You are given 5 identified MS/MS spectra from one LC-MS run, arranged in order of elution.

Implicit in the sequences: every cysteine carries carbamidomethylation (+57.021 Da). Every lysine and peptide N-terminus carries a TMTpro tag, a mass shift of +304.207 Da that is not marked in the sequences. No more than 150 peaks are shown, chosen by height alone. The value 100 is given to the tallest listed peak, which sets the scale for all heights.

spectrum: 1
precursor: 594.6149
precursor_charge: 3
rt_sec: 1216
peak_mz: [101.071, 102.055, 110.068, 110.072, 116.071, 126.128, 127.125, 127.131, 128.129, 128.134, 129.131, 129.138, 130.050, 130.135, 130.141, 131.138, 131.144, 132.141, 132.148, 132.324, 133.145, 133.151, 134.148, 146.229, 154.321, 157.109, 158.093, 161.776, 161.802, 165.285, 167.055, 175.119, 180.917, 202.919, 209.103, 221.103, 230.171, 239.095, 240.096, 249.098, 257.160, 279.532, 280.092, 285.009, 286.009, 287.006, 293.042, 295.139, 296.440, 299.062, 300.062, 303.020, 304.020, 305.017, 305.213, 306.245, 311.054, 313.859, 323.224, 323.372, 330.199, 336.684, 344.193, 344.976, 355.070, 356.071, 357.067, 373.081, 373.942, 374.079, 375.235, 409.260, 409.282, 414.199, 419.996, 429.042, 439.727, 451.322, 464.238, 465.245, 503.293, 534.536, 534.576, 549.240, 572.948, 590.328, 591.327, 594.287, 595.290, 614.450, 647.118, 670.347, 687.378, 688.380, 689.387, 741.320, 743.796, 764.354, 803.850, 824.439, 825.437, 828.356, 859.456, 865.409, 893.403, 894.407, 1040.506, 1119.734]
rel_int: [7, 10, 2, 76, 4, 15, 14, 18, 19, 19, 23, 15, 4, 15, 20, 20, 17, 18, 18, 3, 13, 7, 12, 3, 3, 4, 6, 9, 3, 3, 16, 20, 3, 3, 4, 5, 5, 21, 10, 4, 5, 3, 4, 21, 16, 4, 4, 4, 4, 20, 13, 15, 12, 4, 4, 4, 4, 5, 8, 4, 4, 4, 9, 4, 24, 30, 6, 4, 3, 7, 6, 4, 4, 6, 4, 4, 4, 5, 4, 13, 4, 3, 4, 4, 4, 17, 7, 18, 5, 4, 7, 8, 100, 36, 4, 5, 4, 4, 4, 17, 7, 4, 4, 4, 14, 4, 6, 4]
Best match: CEM[+15.9949]SEHPSQTVR with an M+1 precursor
Match confidence: 0.99
Close rivals: none
Intensity explained: 61% | Cleavages seen: 9 of 11 | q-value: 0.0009 | Source protein: Leucine-rich repeat flightless-interacting protein 1 (LRRFIP1, Q32MZ4) | Location: 750-761
Peak annotations: 101.071 = Q immonium | 102.055 = E immonium | 110.072 = H immonium | 126.128 = reporter | 127.125 = reporter | 127.131 = reporter | 128.129 = reporter | 128.134 = reporter | 129.131 = reporter | 129.138 = reporter | 130.135 = reporter | 130.141 = reporter | 131.138 = reporter | 131.144 = reporter | 132.141 = reporter | 132.148 = reporter | 133.145 = reporter | 133.151 = reporter | 134.148 = reporter | 157.109 = y1-H2O | 158.093 = y1-NH3 | 175.119 = y1 | 257.160 = y2-NH3 | 305.213 = cleaved tag | 344.193 = y6 2+ | 375.235 = y3 | 414.199 = internal PSQT | 465.245 = b1 | 503.293 = y4 | 572.948 = prec-CH4SO 3+ | 590.328 = y5 | 591.327 = y5 iso1 | 670.347 = y6-NH3 | 687.378 = y6 | 688.380 = y6 iso1 | 689.387 = y6 iso2 | 741.320 = b3 | 764.354 = b4-CH4SO | 824.439 = y7 | 825.437 = y7 iso1 | 828.356 = b4 | 893.403 = b5-CH4SO | 894.407 = b5-CH4SO iso1 | 1040.506 = y9

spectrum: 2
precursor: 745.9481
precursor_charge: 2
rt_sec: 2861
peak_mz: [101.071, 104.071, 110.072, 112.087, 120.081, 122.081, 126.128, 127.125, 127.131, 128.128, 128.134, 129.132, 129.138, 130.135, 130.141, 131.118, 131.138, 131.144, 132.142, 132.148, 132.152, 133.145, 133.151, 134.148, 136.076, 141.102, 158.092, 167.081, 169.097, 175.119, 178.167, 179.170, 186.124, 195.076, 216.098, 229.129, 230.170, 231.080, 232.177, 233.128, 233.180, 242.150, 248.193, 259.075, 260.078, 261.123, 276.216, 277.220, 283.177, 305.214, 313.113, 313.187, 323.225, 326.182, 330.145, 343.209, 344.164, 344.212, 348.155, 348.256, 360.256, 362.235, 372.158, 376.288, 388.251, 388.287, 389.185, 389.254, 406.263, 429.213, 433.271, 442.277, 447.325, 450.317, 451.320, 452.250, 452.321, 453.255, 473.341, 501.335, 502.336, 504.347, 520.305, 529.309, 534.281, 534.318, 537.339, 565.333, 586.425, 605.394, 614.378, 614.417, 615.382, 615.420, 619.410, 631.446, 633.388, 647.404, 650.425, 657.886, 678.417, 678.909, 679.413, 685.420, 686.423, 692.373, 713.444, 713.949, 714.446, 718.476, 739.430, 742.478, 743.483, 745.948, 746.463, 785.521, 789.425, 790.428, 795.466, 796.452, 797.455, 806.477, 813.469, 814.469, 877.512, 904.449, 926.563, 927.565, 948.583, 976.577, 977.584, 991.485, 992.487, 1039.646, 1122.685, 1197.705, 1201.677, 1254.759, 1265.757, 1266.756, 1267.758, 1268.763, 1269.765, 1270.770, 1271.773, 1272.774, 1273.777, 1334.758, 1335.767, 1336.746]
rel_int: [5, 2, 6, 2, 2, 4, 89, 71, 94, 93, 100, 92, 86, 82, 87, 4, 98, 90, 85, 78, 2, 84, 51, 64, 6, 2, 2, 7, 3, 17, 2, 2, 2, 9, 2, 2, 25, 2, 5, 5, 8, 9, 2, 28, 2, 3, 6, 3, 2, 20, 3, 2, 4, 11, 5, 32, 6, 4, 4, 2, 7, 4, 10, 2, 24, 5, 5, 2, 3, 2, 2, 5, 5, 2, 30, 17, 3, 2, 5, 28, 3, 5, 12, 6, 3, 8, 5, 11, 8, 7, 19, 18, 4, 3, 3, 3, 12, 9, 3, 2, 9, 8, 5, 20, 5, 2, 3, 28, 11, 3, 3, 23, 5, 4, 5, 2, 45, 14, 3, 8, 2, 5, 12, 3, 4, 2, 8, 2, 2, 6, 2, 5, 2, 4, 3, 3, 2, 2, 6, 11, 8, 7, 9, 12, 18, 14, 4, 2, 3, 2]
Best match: M[+15.9949]LIQAYK
Match confidence: 0.99
Close rivals: none
Intensity explained: 73% | Cleavages seen: 6 of 6 | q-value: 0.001 | Source protein: Glutathione S-transferase LANCL1 (LANCL1, O43813) | Location: 285-291 | Peptide ends: one end was not made by the enzyme
Peak annotations: 101.071 = Q immonium | 126.128 = reporter | 127.125 = reporter | 127.131 = reporter | 128.128 = reporter | 128.134 = reporter | 129.132 = reporter | 129.138 = reporter | 130.135 = reporter | 130.141 = reporter | 131.138 = reporter | 131.144 = reporter | 132.142 = reporter | 132.148 = reporter | 132.152 = reporter | 133.145 = reporter | 133.151 = reporter | 134.148 = reporter | 136.076 = Y immonium | 305.214 = cleaved tag | 451.320 = y1 | 452.250 = b1 | 452.321 = y1 iso1 | 453.255 = b1 iso1 | 501.335 = b2-CH4SO | 502.336 = b2-CH4SO iso1 | 537.339 = a2 | 565.333 = b2 | 614.378 = y2 | 614.417 = b3-CH4SO | 615.382 = y2 iso1 | 615.420 = b3-CH4SO iso1 | 650.425 = a3 | 678.417 = b3 | 685.420 = y3 | 686.423 = y3 iso1 | 713.949 = prec-CH4SO 2+ | 714.446 = prec-CH4SO 2+ iso1 | 742.478 = b4-CH4SO | 743.483 = b4-CH4SO iso1 | 745.948 = prec 2+ | 795.466 = y4-H2O | 796.452 = y4-NH3 | 797.455 = y4-NH3 iso1 | 806.477 = b4 | 877.512 = b5 | 926.563 = y5 | 927.565 = y5 iso1 | 976.577 = b6-CH4SO | 977.584 = b6-CH4SO iso1 | 1039.646 = y6

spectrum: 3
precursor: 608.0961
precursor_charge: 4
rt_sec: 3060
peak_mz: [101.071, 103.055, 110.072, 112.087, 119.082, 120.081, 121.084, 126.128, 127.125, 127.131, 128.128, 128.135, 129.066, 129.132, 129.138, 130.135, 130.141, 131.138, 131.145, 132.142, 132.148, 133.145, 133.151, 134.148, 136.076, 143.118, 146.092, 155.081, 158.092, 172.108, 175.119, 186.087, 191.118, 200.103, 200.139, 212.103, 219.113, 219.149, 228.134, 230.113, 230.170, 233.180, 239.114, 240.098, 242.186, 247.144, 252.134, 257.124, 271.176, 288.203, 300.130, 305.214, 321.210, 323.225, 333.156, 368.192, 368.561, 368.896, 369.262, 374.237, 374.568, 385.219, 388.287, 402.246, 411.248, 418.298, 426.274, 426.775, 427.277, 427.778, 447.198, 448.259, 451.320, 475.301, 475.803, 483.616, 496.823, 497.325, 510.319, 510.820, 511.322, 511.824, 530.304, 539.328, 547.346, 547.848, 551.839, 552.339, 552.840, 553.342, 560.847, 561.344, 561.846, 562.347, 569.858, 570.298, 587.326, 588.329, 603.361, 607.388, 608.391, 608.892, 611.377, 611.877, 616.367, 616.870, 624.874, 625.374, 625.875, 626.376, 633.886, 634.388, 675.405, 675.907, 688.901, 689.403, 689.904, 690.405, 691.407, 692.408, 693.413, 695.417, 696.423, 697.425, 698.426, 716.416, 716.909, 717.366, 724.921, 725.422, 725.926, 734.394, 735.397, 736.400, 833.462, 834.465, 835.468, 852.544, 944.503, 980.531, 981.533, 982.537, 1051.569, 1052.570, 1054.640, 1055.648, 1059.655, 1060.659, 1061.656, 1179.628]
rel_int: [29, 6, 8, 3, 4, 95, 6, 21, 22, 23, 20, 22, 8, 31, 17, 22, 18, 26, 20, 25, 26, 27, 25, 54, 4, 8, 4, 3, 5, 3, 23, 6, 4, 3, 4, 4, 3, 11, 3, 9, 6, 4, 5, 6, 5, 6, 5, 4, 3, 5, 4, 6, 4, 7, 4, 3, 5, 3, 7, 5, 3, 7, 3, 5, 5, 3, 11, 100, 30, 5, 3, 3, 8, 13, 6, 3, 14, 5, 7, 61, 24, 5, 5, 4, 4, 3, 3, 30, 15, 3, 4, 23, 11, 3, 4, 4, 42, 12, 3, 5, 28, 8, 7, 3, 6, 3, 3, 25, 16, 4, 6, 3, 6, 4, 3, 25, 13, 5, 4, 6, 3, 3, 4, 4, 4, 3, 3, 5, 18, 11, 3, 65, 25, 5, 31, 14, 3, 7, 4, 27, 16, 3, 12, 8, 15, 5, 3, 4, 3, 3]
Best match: KDPATQQAFVFGQNLR with an M+1 precursor
Match confidence: 0.99
Close rivals: none
Intensity explained: 81% | Cleavages seen: 15 of 15 | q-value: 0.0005 | Source protein: Ran-binding protein 3 (RANBP3, Q9H6Z4) | Location: 252-267
Peak annotations: 101.071 = Q immonium | 112.087 = R-NH3 immonium | 120.081 = F immonium | 121.084 = F immonium iso1 | 126.128 = reporter | 127.125 = reporter | 127.131 = reporter | 128.128 = reporter | 128.135 = reporter | 129.132 = reporter | 129.138 = reporter | 130.135 = reporter | 130.141 = reporter | 131.138 = reporter | 131.145 = reporter | 132.142 = reporter | 132.148 = reporter | 133.145 = reporter | 133.151 = reporter | 134.148 = reporter | 158.092 = y1-NH3 | 172.108 = internal QA-CO | 175.119 = y1 | 186.087 = internal GQ | 191.118 = internal AF-CO | 200.103 = internal QA | 200.139 = internal NL-CO | 212.103 = internal TQ-H2O | 219.113 = internal AF | 219.149 = internal FV-CO | 228.134 = internal NL | 230.113 = internal TQ | 247.144 = internal FV | 257.124 = internal QQ | 271.176 = y2-NH3 | 288.203 = y2 | 300.130 = internal GQN | 305.214 = cleaved tag | 333.156 = internal FGQ | 369.262 = b1 2+ | 385.219 = y3-NH3 | 402.246 = y3 | 426.775 = b2 2+ | 427.277 = b2 2+ iso1 | 427.778 = b2 2+ iso2 | 447.198 = internal FGQN | 475.301 = b3 2+ | 475.803 = b3 2+ iso1 | 510.820 = b4 2+ | 511.322 = b4 2+ iso1 | 511.824 = b4 2+ iso2 | 530.304 = y4 | 552.339 = b5-H2O 2+ | 552.840 = b5-H2O 2+ iso1 | 553.342 = b5-H2O 2+ iso2 | 561.344 = b5 2+ | 561.846 = b5 2+ iso1 | 562.347 = b5 2+ iso2 | 570.298 = y5-NH3 | 587.326 = y5 | 588.329 = y5 iso1 | 616.367 = b6-H2O 2+ | 616.870 = b6-H2O 2+ iso1 | 625.374 = b6 2+ | 625.875 = b6 2+ iso1 | 626.376 = b6 2+ iso2 | 689.403 = b7 2+ | 689.904 = b7 2+ iso1 | 690.405 = b7 2+ iso2 | 717.366 = y6-NH3 | 724.921 = b8 2+ | 725.422 = b8 2+ iso1 | 725.926 = b8 2+ iso2 | 734.394 = y6 | 735.397 = y6 iso1 | 736.400 = y6 iso2 | 833.462 = y7 | 834.465 = y7 iso1 | 835.468 = y7 iso2 | 852.544 = b2 | 980.531 = y8 | 981.533 = y8 iso1 | 982.537 = y8 iso2 | 1051.569 = y9 | 1052.570 = y9 iso1 | 1179.628 = y10

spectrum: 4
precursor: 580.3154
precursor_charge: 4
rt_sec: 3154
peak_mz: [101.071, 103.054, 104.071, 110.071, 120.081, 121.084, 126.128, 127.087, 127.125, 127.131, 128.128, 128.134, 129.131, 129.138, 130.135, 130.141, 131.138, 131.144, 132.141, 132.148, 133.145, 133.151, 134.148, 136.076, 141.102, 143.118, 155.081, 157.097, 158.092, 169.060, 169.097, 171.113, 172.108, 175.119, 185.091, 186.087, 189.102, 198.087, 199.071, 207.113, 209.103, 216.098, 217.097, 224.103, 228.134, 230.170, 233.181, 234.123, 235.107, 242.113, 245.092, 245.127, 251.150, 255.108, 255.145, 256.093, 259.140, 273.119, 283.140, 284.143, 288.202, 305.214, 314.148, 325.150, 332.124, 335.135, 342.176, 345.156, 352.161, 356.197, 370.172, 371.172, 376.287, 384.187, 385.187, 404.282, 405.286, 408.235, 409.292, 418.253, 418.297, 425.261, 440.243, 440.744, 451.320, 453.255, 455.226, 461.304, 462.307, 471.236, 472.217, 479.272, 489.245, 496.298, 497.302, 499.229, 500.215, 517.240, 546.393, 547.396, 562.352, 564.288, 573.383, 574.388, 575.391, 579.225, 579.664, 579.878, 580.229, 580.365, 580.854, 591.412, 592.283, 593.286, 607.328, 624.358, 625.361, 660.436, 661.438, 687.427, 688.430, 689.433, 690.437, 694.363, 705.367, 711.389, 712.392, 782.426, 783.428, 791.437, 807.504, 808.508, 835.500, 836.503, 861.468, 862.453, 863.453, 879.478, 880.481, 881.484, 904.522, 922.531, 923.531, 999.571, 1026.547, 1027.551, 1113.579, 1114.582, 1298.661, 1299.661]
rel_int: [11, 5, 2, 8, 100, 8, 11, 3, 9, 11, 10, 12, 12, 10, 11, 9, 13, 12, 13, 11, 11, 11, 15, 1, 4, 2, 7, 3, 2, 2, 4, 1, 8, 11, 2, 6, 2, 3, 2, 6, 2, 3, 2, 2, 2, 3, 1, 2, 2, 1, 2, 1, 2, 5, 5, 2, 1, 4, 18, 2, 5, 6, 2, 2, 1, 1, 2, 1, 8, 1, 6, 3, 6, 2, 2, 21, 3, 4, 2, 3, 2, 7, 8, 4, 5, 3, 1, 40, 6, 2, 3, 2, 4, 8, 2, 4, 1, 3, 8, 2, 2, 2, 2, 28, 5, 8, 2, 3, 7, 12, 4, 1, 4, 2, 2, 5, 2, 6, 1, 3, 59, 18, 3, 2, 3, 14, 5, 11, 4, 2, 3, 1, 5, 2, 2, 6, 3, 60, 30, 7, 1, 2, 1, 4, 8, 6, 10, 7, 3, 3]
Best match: VGLNFSPGQSFPASQAHLR with an M+1 precursor
Match confidence: 0.99
Close rivals: none
Intensity explained: 87% | Cleavages seen: 17 of 18 | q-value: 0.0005 | Source protein: Alpha-2-macroglobulin (A2M, Q7SIH1) | Location: 568-586
Peak annotations: 101.071 = Q immonium | 110.071 = H immonium | 120.081 = F immonium | 121.084 = F immonium iso1 | 126.128 = reporter | 127.087 = internal PG-CO | 127.125 = reporter | 127.131 = reporter | 128.128 = reporter | 128.134 = reporter | 129.131 = reporter | 129.138 = reporter | 130.135 = reporter | 130.141 = reporter | 131.138 = reporter | 131.144 = reporter | 132.141 = reporter | 132.148 = reporter | 133.145 = reporter | 133.151 = reporter | 134.148 = reporter | 141.102 = internal PA-CO | 143.118 = internal GL-CO | 155.081 = internal PG | 157.097 = internal SP-CO | 158.092 = y1-NH3 | 169.097 = internal PA | 171.113 = internal GL | 175.119 = y1 | 185.091 = internal SP | 186.087 = internal GQ | 198.087 = internal QS-H2O | 207.113 = internal FS-CO | 209.103 = internal AH | 216.098 = internal QS | 217.097 = internal FS-H2O | 224.103 = internal SPG-H2O | 228.134 = internal LN | 235.107 = internal FS | 242.113 = internal SPG | 245.127 = internal FP | 251.150 = internal HL | 255.108 = internal GQS-H2O | 273.119 = internal GQS | 283.140 = internal PGQ | 284.143 = internal PGQ iso1 | 288.202 = y2 | 305.214 = cleaved tag | 356.197 = y6 2+ | 370.172 = internal SPGQ | 371.172 = internal SPGQ iso1 | 376.287 = a1 | 384.187 = internal PASQ | 404.282 = b1 | 405.286 = b1 iso1 | 408.235 = y3-NH3 | 425.261 = y3 | 440.243 = y8 2+ | 440.744 = y8 2+ iso1 | 455.226 = internal PASQA | 461.304 = b2 | 462.307 = b2 iso1 | 479.272 = y4-NH3 | 496.298 = y4 | 497.302 = y4 iso1 | 517.240 = internal PGQSF | 546.393 = a3 | 547.396 = a3 iso1 | 574.388 = b3 | 575.391 = b3 iso1 | 592.283 = internal PASQAH | 593.286 = internal PASQAH iso1 | 607.328 = y5-NH3 | 624.358 = y5 | 625.361 = y5 iso1 | 660.436 = a4 | 661.438 = a4 iso1 | 688.430 = b4 | 689.433 = b4 iso1 | 690.437 = b4 iso2 | 694.363 = y6-NH3 | 711.389 = y6 | 712.392 = y6 iso1 | 782.426 = y7 | 783.428 = y7 iso1 | 807.504 = a5 | 808.508 = a5 iso1 | 835.500 = b5 | 836.503 = b5 iso1 | 861.468 = y8-H2O | 862.453 = y8-NH3 | 863.453 = y8-NH3 iso1 | 879.478 = y8 | 880.481 = y8 iso1 | 881.484 = y8 iso2 | 904.522 = b6-H2O | 922.531 = b6 | 923.531 = b6 iso1 | 1026.547 = y9 | 1027.551 = y9 iso1 | 1113.579 = y10 | 1114.582 = y10 iso1 | 1298.661 = y12 | 1299.661 = y12 iso1

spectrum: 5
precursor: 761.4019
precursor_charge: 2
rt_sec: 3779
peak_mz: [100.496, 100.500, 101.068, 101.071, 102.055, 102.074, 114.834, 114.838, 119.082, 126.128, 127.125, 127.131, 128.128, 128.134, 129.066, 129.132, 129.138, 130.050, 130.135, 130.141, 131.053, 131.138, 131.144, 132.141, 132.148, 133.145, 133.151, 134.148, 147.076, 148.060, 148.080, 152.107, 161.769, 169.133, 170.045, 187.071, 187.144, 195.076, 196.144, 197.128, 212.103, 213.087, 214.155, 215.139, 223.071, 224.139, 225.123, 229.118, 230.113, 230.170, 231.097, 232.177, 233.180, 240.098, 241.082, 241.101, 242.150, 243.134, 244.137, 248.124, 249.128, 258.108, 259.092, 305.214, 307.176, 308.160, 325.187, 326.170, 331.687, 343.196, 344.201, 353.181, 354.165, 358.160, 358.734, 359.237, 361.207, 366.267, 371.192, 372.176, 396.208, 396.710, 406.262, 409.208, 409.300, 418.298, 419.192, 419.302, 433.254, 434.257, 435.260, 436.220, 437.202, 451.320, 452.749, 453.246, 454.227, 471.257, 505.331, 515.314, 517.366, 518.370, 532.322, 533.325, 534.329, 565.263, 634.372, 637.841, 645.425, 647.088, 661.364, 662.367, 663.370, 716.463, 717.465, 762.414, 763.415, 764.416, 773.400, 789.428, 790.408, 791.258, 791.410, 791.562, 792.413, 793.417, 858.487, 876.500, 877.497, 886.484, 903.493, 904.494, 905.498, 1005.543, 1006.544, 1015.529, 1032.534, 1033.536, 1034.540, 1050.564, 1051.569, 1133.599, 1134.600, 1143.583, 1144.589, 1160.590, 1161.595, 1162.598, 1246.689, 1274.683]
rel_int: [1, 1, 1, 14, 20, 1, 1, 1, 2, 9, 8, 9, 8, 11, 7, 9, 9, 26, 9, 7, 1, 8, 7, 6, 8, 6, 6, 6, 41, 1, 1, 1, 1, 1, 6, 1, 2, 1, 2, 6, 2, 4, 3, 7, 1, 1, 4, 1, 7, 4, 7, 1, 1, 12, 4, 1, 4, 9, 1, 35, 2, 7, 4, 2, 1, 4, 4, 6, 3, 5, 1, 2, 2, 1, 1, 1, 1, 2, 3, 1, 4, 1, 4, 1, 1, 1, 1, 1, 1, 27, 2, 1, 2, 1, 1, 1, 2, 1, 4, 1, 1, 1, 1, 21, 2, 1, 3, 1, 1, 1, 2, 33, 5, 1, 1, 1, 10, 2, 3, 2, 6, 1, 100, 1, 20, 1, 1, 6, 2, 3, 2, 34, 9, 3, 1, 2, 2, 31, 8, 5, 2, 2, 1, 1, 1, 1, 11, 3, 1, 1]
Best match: EVEELEQLTQ
Match confidence: 0.99
Close rivals: none
Intensity explained: 84% | Cleavages seen: 9 of 9 | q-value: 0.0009 | Source protein: Zyxin (ZYX, Q15942) | Location: 355-364 | Peptide ends: one end was not made by the enzyme
Peak annotations: 101.071 = Q immonium | 102.055 = E immonium | 102.074 = Q immonium iso1 | 126.128 = reporter | 127.125 = reporter | 127.131 = reporter | 128.128 = reporter | 128.134 = reporter | 129.066 = y1-H2O | 129.132 = reporter | 129.138 = reporter | 130.135 = reporter | 130.141 = reporter | 131.138 = reporter | 131.144 = reporter | 132.141 = reporter | 132.148 = reporter | 133.145 = reporter | 133.151 = reporter | 134.148 = reporter | 147.076 = y1 | 148.080 = y1 iso1 | 187.144 = internal LT-CO | 197.128 = internal LT-H2O | 214.155 = internal QL-CO | 215.139 = internal LT | 225.123 = internal EL-H2O | 229.118 = internal VE | 230.113 = y2-H2O | 231.097 = y2-NH3 | 240.098 = internal EQ-H2O | 241.082 = internal EE-H2O | 241.101 = internal EQ-H2O iso1 | 242.150 = internal QL | 243.134 = internal EL | 244.137 = internal EL iso1 | 248.124 = y2 | 249.128 = y2 iso1 | 258.108 = internal EQ | 259.092 = internal EE | 305.214 = cleaved tag | 343.196 = y3-H2O | 344.201 = y3-H2O iso1 | 353.181 = internal LEQ-H2O | 354.165 = internal EEL-H2O | 358.160 = internal VEE | 361.207 = y3 | 371.192 = internal LEQ | 372.176 = internal EEL | 406.262 = a1 | 434.257 = b1 | 435.260 = b1 iso1 | 471.257 = y4-H2O | 505.331 = a2 | 515.314 = b2-H2O | 533.325 = b2 | 534.329 = b2 iso1 | 634.372 = a3 | 662.367 = b3 | 663.370 = b3 iso1 | 763.415 = a4 | 764.416 = a4 iso1 | 773.400 = b4-H2O | 791.410 = b4 | 792.413 = b4 iso1 | 793.417 = b4 iso2 | 876.500 = a5 | 877.497 = a5 iso1 | 886.484 = b5-H2O | 904.494 = b5 | 905.498 = b5 iso1 | 1005.543 = a6 | 1006.544 = a6 iso1 | 1015.529 = b6-H2O | 1033.536 = b6 | 1034.540 = b6 iso1 | 1133.599 = a7 | 1134.600 = a7 iso1 | 1143.583 = b7-H2O | 1144.589 = b7-H2O iso1 | 1161.595 = b7 | 1162.598 = b7 iso1 | 1246.689 = a8 | 1274.683 = b8

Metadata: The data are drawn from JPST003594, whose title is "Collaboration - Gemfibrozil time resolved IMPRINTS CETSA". Sample: Homo sapiens. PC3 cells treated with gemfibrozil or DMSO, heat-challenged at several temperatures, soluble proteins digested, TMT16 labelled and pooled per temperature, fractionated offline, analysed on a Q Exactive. Sample details: strain: PC3; fraction: 17. Peptides were generated by digestion with trypsin. How were the spectra acquired? On Q Exactive, using HCD.